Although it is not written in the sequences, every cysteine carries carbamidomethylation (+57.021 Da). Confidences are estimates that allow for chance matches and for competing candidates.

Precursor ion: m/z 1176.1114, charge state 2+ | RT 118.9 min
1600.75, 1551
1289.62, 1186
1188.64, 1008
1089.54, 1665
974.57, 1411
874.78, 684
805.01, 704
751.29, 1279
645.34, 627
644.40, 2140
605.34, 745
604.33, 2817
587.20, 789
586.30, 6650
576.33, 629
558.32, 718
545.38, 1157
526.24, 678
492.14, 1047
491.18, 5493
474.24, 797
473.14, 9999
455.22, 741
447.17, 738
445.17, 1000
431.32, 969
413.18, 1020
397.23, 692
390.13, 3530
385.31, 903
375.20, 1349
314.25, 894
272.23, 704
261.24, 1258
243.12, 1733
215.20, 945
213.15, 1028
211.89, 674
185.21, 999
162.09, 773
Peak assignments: 375.20 -> y3 | 644.40 -> y6 | 974.57 -> y9 | 1089.54 -> y10 | 1188.64 -> y11 | 1289.62 -> y12 | 1600.75 -> y15 | 874.78 -> y16^2+ | 261.24 -> b2 | 390.13 -> b3 | 491.18 -> b4 | 604.33 -> b5 | 751.29 -> b6 | 243.12 -> b2-18 | 473.14 -> b4-18 | 586.30 -> b5-18 | 162.09 -> a1 | 576.33 -> a5 | 545.38 -> y5 or y10^2+ | 474.24 -> b4-18 isotope | 492.14 -> b4 isotope | 587.20 -> b5-18 isotope | 605.34 -> b5 isotope
Possible peptides: {"(+42.01)-FAETLFPTITVDTNDVGITVR": "strong"}
Mass error: +1.1 ppm
Bonds covered: 11 of 20
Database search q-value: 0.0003
Source protein: Putative major capsid protein (SPN3US_0075, G5DEG8)
Location: 158-178
Taxon: Salmonella phage
Stretches of unproven order: F1-A2, P7-I9, T13-D15, V16-I18, T19-R21

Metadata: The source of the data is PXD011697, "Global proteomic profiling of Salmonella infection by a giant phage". Species of origin: Salmonella phage SPN3US. Conditions of this sample: material: cells; medium: M9CA medium with glucose. Proteins were proteolysed with trypsin. The instrument used was Orbitrap Fusion Lumos. Fragment masses are of low resolution, good to about 0.5 m/z.